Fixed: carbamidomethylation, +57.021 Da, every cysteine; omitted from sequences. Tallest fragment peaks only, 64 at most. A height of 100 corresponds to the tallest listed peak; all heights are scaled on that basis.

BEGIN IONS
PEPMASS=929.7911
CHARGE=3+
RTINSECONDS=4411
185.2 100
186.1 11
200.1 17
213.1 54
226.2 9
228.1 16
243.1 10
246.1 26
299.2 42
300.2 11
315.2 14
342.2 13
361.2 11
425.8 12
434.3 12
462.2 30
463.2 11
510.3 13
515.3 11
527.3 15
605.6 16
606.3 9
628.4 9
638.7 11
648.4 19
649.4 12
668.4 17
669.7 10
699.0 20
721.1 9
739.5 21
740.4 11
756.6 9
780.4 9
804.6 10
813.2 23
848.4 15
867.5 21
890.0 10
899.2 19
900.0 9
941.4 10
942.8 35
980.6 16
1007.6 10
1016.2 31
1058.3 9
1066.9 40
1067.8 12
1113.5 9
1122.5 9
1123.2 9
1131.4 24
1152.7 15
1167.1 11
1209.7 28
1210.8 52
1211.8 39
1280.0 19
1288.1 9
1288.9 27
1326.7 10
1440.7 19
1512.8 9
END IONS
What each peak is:
m/z 246.1: y2 +AR
m/z 361.2: y3 +D
m/z 668.4: y6 +GLH
m/z 739.5: y7 +A
m/z 867.5: y8 +Q
m/z 434.3: y8++
m/z 980.6: y9 +I
m/z 1152.7: y11 +GD
m/z 1326.7: y13 +SS
m/z 1440.7: y14 +N
m/z 721.1: y14++
m/z 756.6: y15++ +A
m/z 813.2: y16++ +L
m/z 848.4: y17++ +A
m/z 899.2: y18++ +T
m/z 942.8: y19++ +S
m/z 1016.2: y20++ +F
m/z 1066.9: y21++ +T
m/z 1131.4: y22++ +E
m/z 1288.1: y25++ +ENA
m/z 213.1: b2 +VI
m/z 342.2: b3 +E
m/z 527.3: b5 +NA
m/z 890.0: y18-H2O++
m/z 510.3: b5-NH3
m/z 185.2: a2
m/z 628.4: a6
Putative IDs:
1) VIENAETFSTALANSSGDIQAGLHDAR (high, 99%)
Chemical formula: C117H187N35O44; Theoretical neutral mass: 2786.3471 Da; Precursor mass error: +1.6 ppm; Intensity explained: 51%; From protein: MCE family protein (KEC54_04460, A0A1P8QK54); Organism: Methylorubrum extorquens; Measured neutral mass: 2786.351 Da; Residues the ladder does not order: V1-I2, N4-A5, G17-D18, G22-H24, A26-R27

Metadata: In terms of species, the sample is from Methylorubrum extorquens PA1. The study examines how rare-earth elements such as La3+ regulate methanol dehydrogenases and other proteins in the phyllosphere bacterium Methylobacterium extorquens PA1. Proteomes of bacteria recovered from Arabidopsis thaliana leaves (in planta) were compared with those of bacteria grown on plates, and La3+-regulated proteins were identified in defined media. The sample: strain: PA1; material: bacterial cells. The peptides result from digestion with trypsin. The peptide ions were fragmented by HCD; the mass spectrometer was Orbitrap Fusion. Fragment m/z values are accurate only to about 0.5.